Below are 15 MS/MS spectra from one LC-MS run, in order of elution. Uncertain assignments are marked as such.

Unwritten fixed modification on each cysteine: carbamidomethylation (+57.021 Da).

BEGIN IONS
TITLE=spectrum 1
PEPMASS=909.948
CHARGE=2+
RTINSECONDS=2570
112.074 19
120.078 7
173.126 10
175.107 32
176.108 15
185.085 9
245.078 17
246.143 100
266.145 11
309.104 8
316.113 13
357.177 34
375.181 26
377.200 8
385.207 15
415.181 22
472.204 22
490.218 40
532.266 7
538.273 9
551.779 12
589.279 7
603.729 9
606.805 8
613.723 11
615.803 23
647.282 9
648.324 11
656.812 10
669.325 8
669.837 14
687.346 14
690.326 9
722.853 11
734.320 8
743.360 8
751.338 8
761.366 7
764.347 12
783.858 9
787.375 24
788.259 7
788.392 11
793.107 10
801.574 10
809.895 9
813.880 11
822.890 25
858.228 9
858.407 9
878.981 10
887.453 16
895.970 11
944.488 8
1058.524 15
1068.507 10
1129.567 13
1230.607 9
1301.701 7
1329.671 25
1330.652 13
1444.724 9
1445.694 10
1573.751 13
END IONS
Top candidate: not identified
Observed mass: 1817.881 Da

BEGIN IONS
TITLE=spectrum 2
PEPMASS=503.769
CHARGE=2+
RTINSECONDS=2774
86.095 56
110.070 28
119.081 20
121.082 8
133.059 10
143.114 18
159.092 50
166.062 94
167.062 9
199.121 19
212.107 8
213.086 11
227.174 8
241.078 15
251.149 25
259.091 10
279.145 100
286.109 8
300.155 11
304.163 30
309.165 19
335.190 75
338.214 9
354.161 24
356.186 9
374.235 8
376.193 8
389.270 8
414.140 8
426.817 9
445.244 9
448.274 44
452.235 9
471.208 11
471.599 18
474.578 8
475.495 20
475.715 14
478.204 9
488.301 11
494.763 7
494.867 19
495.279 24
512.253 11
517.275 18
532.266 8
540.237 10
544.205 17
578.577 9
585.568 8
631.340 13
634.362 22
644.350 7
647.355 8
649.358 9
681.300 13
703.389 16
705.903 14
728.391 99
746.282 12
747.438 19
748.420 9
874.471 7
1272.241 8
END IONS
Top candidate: (+27.99)-HIPVIDER
ID confidence: fairly high
Mods: formylation on the N-terminus
Calculated mass: 1005.5243 Da
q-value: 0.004
Observed mass: 1005.523 Da
Fragment assignments:
m/z 86.095: imm(L/I)
m/z 110.070: imm(H)
m/z 166.062: b1
m/z 251.149: a2
m/z 279.145: b2
m/z 304.163: y2
m/z 356.186: y6-NH3++
m/z 376.193: b3
m/z 494.763: p-H2O++
m/z 532.266: y4
m/z 631.340: y5
m/z 703.389: b6
m/z 728.391: y6

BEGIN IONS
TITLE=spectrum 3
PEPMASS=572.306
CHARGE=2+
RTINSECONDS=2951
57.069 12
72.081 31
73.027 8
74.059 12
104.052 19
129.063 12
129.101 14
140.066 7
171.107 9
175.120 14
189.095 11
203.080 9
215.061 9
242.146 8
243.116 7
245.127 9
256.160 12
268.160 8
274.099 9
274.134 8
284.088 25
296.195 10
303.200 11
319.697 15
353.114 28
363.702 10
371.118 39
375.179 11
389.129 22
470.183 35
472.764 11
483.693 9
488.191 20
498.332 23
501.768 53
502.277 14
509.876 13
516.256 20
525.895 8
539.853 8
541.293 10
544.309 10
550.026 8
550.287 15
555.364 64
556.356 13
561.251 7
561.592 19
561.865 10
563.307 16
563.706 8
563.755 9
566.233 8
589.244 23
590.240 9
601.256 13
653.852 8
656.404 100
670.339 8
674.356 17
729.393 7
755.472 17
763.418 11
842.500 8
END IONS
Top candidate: (+27.99)-GESSVTGPLIR
ID confidence: fairly high
Mods: formylation on the N-terminus
Calculated mass: 1142.5932 Da
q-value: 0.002
Observed mass: 1142.597 Da
Fragment assignments:
m/z 72.081: imm(V)
m/z 74.059: imm(T)
m/z 175.120: y1
m/z 215.061: b2
m/z 274.099: a3
m/z 284.088: b3-H2O
m/z 319.697: y6-H2O++
m/z 371.118: b4-H2O
m/z 389.129: b4
m/z 470.183: b5-H2O
m/z 488.191: b5
m/z 498.332: y4
m/z 555.364: y5
m/z 561.251: a6
m/z 563.307: p-H2O++
m/z 589.244: b6
m/z 656.404: y6
m/z 755.472: y7
m/z 842.500: y8

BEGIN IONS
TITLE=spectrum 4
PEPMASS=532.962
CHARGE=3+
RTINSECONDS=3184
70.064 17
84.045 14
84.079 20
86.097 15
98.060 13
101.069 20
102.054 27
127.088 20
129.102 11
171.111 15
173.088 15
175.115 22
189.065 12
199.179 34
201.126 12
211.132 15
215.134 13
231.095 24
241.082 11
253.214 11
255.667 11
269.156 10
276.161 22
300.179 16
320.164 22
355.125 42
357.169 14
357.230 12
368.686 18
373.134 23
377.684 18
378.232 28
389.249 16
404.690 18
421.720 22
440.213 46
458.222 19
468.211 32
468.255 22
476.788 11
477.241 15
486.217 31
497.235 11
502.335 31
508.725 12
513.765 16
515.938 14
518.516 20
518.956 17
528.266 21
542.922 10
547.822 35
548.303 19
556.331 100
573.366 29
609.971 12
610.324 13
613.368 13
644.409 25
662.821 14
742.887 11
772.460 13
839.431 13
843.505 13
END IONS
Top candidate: EENIPK(+43.01)AQAALLTR
ID confidence: fairly high
Mods: carbamylation on K6
Calculated mass: 1595.8631 Da
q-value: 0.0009
Observed mass: 1595.864 Da
Fragment assignments:
m/z 70.064: imm(P)
m/z 84.045: imm(E-H2O)
m/z 86.097: imm(L/I)
m/z 102.054: a1
m/z 231.095: a2
m/z 241.082: b2-H2O
m/z 276.161: y2
m/z 355.125: b3-H2O
m/z 368.686: b6-H2O++
m/z 373.134: b3
m/z 377.684: b6++
m/z 389.249: y3
m/z 404.690: b7-NH3++
m/z 458.222: a4
m/z 468.211: b4-H2O
m/z 468.255: internal PK(+43.01)AQ
m/z 477.241: b8++
m/z 486.217: b4
m/z 502.335: y4
m/z 547.822: y10-NH3++
m/z 556.331: y10++
m/z 573.366: y5
m/z 610.324: internal PK(+43.01)AQAA
m/z 644.409: y6
m/z 772.460: y7
m/z 843.505: y8

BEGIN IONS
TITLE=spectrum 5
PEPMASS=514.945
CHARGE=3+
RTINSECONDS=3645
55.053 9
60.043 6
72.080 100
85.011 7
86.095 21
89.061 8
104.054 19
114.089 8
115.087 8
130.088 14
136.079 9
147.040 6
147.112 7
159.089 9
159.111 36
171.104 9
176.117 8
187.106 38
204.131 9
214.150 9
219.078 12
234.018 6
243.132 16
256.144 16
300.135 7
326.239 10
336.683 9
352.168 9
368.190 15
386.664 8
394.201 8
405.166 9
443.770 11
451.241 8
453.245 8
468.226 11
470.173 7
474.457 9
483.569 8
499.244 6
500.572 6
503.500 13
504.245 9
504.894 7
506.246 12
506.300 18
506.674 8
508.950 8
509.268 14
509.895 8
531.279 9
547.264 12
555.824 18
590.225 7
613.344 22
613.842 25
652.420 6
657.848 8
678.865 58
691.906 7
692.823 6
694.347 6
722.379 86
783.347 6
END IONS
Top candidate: VSMN(+0.98)VVRPWIANR
ID confidence: medium
Observed mass: 1541.813 Da
Fragment assignments:
m/z 60.043: imm(S)
m/z 72.080: imm(V)
m/z 86.095: imm(L/I)
m/z 104.054: imm(M)
m/z 159.089: imm(W)
m/z 159.111: a2
m/z 187.106: b2
m/z 219.078: internal SM
m/z 300.135: b3-H2O
m/z 506.300: y8++
m/z 508.950: p-H2O+++
m/z 509.268: p-NH3+++
m/z 555.824: y9++
m/z 613.344: y10++
m/z 613.842: y10++ iso1
m/z 678.865: y11++
m/z 722.379: y12++

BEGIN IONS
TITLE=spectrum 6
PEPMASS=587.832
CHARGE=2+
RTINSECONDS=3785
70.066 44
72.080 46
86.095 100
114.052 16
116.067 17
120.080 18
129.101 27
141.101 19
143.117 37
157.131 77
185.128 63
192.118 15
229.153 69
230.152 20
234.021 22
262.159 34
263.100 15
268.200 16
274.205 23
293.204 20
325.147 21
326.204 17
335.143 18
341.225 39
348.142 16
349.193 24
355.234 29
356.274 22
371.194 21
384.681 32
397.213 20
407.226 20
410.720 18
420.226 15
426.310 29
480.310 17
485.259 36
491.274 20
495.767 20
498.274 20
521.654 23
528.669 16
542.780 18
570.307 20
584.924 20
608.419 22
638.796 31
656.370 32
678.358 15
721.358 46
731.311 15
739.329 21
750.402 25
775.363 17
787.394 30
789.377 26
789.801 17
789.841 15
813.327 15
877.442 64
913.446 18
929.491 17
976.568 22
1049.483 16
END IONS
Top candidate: AILGVSLSVCR
ID confidence: high
Mods: only the fixed ones
Calculated mass: 1173.6540 Da
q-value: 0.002
Observed mass: 1173.649 Da
Cleavage: one end was not made by the enzyme
Fragment assignments:
m/z 72.080: imm(V)
m/z 86.095: imm(L/I)
m/z 157.131: a2
m/z 185.128: b2
m/z 335.143: y2
m/z 355.234: b4
m/z 410.720: y7++
m/z 495.767: y9++
m/z 721.358: y6
m/z 877.442: y8

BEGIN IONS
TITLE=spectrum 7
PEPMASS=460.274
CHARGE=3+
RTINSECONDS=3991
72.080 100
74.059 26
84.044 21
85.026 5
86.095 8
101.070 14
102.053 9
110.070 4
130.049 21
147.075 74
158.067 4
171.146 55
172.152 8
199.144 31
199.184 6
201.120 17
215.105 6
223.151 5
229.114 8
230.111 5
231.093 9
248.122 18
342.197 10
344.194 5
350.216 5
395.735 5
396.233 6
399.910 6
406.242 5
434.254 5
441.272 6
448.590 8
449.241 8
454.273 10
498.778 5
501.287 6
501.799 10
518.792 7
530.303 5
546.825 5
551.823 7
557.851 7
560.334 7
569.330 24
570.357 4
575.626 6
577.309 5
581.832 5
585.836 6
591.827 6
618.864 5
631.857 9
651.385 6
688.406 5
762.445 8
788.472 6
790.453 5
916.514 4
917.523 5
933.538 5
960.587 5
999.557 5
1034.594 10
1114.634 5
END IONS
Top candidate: VVDLIVHIAK(+43.01)TQ
ID confidence: low
Observed mass: 1377.800 Da
Fragment assignments:
m/z 72.080: imm(V)
m/z 74.059: imm(T)
m/z 84.044: imm(Q-NH3)
m/z 86.095: imm(L/I)
m/z 101.070: imm(Q)
m/z 110.070: imm(H)
m/z 130.049: y1-NH3
m/z 147.075: y1
m/z 171.146: a2
m/z 199.144: b2
m/z 215.105: internal VD
m/z 230.111: y2-H2O
m/z 231.093: y2-NH3
m/z 248.122: y2
m/z 344.194: internal AK(+43.01)T
m/z 350.216: internal IVH
m/z 441.272: internal VDLI
m/z 454.273: p-H2O+++
m/z 581.832: y10-H2O++
m/z 631.857: y11-NH3++
m/z 960.587: b9

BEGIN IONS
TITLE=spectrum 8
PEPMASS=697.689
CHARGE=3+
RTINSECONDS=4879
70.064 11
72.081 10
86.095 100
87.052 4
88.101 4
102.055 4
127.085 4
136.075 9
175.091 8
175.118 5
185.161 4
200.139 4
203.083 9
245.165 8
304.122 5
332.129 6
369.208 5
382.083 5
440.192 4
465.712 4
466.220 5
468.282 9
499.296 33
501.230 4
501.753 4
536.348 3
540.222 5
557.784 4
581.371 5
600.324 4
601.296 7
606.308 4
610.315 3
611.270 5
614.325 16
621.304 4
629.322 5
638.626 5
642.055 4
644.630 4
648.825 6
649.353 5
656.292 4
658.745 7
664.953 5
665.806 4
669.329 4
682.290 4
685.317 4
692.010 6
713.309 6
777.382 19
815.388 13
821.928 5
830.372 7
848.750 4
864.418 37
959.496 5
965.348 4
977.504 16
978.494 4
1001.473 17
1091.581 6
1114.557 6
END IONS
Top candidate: AMEVAK(+43.01)EAGALLSYDPNLR
ID confidence: fairly high
Mods: carbamylation on K6
Calculated mass: 2090.0466 Da
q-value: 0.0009
Observed mass: 2090.045 Da
Fragment assignments:
m/z 70.064: imm(P)
m/z 72.081: imm(V)
m/z 86.095: imm(L/I)
m/z 102.055: imm(E)
m/z 136.075: imm(Y)
m/z 175.091: a2
m/z 175.118: y1
m/z 203.083: b2
m/z 332.129: b3
m/z 465.712: b9++
m/z 499.296: y4
m/z 501.230: b10++
m/z 557.784: b11++
m/z 614.325: y5
m/z 648.825: b13-H2O++
m/z 692.010: p-NH3+++
m/z 777.382: y6
m/z 821.928: y15-H2O++
m/z 864.418: y7
m/z 959.496: y8-H2O
m/z 977.504: y8
m/z 1001.473: b10
m/z 1114.557: b11

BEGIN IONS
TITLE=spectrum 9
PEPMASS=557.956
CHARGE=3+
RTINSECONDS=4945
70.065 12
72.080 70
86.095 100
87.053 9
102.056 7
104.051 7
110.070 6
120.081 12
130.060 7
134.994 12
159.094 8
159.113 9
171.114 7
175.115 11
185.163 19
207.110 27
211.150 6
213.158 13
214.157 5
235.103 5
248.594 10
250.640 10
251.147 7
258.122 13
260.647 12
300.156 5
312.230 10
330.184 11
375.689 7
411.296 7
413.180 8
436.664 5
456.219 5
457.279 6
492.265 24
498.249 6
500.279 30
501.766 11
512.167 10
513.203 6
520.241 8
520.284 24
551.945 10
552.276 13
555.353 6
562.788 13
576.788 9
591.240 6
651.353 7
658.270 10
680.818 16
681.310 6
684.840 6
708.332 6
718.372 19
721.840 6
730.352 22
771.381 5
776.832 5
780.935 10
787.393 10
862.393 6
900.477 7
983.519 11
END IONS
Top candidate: unidentified
Observed mass: 1670.846 Da

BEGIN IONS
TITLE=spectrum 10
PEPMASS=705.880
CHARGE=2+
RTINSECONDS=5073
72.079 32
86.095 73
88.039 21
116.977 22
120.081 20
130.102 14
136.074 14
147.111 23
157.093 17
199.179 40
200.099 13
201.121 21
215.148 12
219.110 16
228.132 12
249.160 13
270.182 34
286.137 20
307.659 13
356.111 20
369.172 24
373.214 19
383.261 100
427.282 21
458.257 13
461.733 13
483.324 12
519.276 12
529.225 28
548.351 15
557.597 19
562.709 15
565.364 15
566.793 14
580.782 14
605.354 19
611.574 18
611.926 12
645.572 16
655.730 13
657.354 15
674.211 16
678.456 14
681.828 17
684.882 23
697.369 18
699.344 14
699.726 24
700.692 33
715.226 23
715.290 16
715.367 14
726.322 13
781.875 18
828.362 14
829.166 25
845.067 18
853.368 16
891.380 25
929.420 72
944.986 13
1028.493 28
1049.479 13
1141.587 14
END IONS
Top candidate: (+43.01)-LLLVTLGEHGCR
ID confidence: fairly high
Mods: carbamylation on the N-terminus
Calculated mass: 1409.7449 Da
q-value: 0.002
Observed mass: 1409.745 Da
Fragment assignments:
m/z 72.079: imm(V)
m/z 86.095: imm(L/I)
m/z 157.093: b1
m/z 270.182: b2
m/z 383.261: b3
m/z 529.225: y4
m/z 565.364: b5-H2O
m/z 678.456: b6-H2O
m/z 697.369: p-NH3++
m/z 715.290: y6
m/z 828.362: y7
m/z 929.420: y8
m/z 1028.493: y9
m/z 1141.587: y10

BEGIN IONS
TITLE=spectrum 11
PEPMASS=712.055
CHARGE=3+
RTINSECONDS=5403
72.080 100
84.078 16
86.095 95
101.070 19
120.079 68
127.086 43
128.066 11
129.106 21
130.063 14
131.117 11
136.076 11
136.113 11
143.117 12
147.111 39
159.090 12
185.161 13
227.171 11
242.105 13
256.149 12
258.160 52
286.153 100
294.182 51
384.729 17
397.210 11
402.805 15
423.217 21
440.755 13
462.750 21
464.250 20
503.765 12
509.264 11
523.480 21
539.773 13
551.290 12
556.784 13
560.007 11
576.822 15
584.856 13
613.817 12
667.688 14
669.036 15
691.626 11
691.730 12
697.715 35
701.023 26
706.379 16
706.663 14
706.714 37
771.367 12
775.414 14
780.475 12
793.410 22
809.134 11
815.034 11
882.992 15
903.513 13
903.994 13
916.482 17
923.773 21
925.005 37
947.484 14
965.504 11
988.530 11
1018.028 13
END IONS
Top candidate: VWVKPWLNFK(+43.01)ELQEFK
ID confidence: very low
Other candidates: VWVK(+43.01)PWLNFKELQEFK [very low]
Observed mass: 2133.143 Da
Fragment assignments under the best match:
m/z 72.080: imm(V)
m/z 86.095: imm(L/I)
m/z 101.070: imm(Q)
m/z 120.079: imm(F)
m/z 147.111: y1
m/z 159.090: imm(W)
m/z 258.160: a2
m/z 286.153: b2
m/z 294.182: y2
m/z 397.210: y6++
m/z 423.217: y3
m/z 551.290: y4
m/z 576.822: b9-H2O++
m/z 706.379: p-NH3+++
m/z 706.714: p-NH3+++ iso1
m/z 775.414: y6-H2O
m/z 793.410: y6
m/z 916.482: y14-NH3++
m/z 925.005: y14++
m/z 947.484: y7-NH3
m/z 1018.028: y15++

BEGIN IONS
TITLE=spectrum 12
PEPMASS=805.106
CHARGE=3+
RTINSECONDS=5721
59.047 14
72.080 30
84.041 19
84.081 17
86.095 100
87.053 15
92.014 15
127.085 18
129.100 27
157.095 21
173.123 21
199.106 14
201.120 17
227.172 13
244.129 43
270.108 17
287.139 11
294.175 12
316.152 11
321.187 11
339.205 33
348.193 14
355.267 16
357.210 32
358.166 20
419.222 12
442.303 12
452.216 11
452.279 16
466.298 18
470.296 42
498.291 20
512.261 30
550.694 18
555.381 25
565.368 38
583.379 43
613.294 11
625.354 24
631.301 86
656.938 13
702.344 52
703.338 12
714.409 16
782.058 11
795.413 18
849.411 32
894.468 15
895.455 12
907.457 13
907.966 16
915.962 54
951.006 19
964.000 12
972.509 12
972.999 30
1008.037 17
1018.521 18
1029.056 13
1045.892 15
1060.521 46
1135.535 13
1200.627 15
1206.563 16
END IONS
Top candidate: GVSILLPTDVVIADK(+43.01)FAPDANSK
ID confidence: fairly high
Mods: carbamylation on K15
Calculated mass: 2412.2900 Da
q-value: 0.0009
Observed mass: 2412.296 Da
Fragment assignments:
m/z 72.080: imm(V)
m/z 84.081: imm(K-NH3)
m/z 86.095: imm(L/I)
m/z 129.100: a2
m/z 157.095: b2
m/z 199.106: internal PT
m/z 244.129: b3
m/z 316.152: y6++
m/z 339.205: b4-H2O
m/z 348.193: y3
m/z 357.210: b4
m/z 419.222: y4
m/z 442.303: a5
m/z 452.279: b5-H2O
m/z 470.296: b5
m/z 555.381: a6
m/z 565.368: b6-H2O
m/z 583.379: b6
m/z 613.294: y6-H2O
m/z 625.354: internal PTDVVI
m/z 631.301: y6
m/z 702.344: y7
m/z 849.411: y8
m/z 907.457: y17-NH3++
m/z 907.966: y17-NH3++ iso1
m/z 915.962: y17++
m/z 964.000: y18-NH3++
m/z 972.509: y18++
m/z 1029.056: y19++
m/z 1135.535: y10
m/z 1206.563: y11

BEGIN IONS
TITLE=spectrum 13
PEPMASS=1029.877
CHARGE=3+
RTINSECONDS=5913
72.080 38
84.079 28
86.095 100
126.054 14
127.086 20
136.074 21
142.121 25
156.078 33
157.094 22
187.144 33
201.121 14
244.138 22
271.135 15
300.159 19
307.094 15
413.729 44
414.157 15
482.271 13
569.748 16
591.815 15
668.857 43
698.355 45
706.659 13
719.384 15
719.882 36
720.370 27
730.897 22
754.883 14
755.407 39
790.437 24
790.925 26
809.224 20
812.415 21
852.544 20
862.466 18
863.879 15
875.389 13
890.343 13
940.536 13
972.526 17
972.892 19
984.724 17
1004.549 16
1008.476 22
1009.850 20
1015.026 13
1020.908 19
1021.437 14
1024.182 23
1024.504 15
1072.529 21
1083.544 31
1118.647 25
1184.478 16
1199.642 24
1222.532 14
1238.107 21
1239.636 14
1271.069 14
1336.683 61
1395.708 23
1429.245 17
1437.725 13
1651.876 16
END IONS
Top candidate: (+43.01)-LNPLVSHLSLYDIAATPGVAADVSHINTR
ID confidence: very low
Observed mass: 3086.609 Da
Fragment assignments:
m/z 72.080: imm(V)
m/z 86.095: imm(L/I)
m/z 136.074: imm(Y)
m/z 157.094: b1
m/z 271.135: b2
m/z 413.729: y7++
m/z 591.815: y11++
m/z 668.857: y13++
m/z 698.355: b12++
m/z 719.384: y14++
m/z 754.883: y15++
m/z 790.437: b14++
m/z 1004.549: b9
m/z 1024.182: p-NH3+++
m/z 1083.544: y10
m/z 1239.636: y12
m/z 1336.683: y13
m/z 1395.708: b12
m/z 1437.725: y14

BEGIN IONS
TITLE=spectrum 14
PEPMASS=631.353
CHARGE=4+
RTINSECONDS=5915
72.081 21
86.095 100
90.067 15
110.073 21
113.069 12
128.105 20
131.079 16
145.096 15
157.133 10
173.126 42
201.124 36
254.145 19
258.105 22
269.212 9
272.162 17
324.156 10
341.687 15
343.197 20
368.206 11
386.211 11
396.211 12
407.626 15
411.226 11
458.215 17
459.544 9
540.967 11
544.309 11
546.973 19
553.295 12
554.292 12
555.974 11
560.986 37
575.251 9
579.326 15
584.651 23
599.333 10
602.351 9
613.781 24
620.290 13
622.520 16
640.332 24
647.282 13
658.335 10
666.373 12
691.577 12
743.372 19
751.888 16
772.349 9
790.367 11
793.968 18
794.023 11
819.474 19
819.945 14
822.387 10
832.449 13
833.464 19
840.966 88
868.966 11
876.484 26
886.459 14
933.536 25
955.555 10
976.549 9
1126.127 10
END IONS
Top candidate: VTAADLSLAPK(+43.01)LYHLDAVLGHFK
ID confidence: very low
Other candidates: VTAADLSLAPKLYHLDAVLGHFK(+43.01) [very low]
Observed mass: 2521.383 Da
Fragment assignments under the best match:
m/z 72.081: imm(V)
m/z 86.095: imm(L/I)
m/z 110.073: imm(H)
m/z 173.126: a2
m/z 201.124: b2
m/z 254.145: b3-H2O
m/z 272.162: b3
m/z 343.197: b4
m/z 553.295: b6-H2O
m/z 560.986: y14+++
m/z 584.651: b16+++
m/z 640.332: b7-H2O
m/z 658.335: b7
m/z 832.449: y14-NH3++
m/z 840.966: y14++
m/z 876.484: b16++
m/z 976.549: y17++
m/z 1126.127: y20++

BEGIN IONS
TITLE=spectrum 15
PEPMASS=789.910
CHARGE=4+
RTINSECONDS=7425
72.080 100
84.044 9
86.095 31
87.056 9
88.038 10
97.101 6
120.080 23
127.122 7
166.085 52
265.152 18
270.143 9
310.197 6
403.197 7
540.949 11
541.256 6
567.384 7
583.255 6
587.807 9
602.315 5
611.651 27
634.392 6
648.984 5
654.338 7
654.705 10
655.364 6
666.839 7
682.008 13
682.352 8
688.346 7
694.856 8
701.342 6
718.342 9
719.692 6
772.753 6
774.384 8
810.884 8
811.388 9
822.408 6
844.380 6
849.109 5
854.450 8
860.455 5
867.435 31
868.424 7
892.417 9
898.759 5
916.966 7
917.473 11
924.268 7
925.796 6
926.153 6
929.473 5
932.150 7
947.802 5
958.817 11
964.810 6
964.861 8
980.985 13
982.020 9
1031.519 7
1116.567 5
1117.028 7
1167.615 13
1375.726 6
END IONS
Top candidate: not identified
Observed mass: 3155.611 Da

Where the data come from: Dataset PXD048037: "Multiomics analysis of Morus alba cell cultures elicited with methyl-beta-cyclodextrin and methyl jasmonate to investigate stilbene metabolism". Sample origin: Morus alba. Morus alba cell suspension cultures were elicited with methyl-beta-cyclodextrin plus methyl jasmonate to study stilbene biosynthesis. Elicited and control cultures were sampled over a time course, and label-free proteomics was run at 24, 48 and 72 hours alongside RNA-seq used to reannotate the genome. Lyophilized cells washed, phenol protein extraction, methanol/ammonium acetate precipitation, trypsin digestion, C18 cleanup; Agilent 1290 UHPLC with AdvanceBio Peptide mapping column, 3-40% ACN gradient, 6550 iFunnel Q-TOF, Auto MS/MS top 20, label-free. Enzymatic digestion was performed using trypsin. Instrument: 6550 iFunnel Q-TOF LC/MS (fragmentation by CID).